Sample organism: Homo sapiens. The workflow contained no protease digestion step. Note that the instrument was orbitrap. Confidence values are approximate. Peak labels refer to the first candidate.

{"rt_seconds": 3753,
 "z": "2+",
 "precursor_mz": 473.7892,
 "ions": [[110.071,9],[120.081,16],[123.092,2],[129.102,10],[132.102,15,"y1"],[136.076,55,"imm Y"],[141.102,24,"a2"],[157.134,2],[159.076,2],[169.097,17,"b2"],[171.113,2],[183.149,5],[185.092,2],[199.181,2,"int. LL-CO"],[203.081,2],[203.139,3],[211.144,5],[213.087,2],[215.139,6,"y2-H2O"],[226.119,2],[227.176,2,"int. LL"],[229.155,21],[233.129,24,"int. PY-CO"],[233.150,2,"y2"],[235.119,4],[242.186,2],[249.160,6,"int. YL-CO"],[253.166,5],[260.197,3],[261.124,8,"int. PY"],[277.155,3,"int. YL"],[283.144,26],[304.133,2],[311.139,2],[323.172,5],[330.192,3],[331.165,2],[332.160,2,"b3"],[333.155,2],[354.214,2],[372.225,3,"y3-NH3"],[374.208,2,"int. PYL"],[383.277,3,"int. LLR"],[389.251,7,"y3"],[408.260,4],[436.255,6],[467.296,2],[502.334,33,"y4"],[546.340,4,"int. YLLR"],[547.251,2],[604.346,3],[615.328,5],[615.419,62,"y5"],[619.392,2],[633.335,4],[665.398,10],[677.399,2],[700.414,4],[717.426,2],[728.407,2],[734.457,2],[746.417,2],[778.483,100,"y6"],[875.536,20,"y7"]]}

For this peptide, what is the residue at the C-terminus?
Leucine or isoleucine (L/I)

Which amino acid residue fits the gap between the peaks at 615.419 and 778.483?
For a gap of 163.064, the match is tyrosine (Y), with residue mass 163.063.

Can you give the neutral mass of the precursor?
945.564 Da, i.e. (m/z − 1.00728) × 2.

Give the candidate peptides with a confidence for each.
APYLLRTL
Confidence: near certain

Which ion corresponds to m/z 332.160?
m/z 332.160 is assigned as b3, that is, the first 3 residues (APY), charge 1+.

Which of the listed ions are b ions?
b2 and b3.